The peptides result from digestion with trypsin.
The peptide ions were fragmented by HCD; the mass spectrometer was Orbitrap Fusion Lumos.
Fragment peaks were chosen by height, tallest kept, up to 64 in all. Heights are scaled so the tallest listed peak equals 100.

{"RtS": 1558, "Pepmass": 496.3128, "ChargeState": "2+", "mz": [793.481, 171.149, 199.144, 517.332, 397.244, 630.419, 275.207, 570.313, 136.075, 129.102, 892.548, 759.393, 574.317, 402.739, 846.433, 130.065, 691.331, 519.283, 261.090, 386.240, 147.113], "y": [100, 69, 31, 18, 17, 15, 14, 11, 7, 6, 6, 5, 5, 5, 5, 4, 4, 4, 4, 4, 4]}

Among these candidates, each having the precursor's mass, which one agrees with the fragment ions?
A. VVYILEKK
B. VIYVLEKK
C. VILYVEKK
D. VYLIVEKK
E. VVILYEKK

Choice A, VVYILEKK. b and y ions matched to peaks: 8 for A, 4 for B, 3 for C, 3 for D and 6 for E.

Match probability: 99%
Peak identities: y(6) (793.481); a(2) (171.149); b(2) (199.144); y(4) (517.332); y(6)²⁺ (397.244); y(5) (630.419); y(2) (275.207); Y immonium (136.075); y(1)-H2O (129.102); y(7) (892.548); internal YILE (519.283); y(3)-H2O (386.240); y(1) (147.113)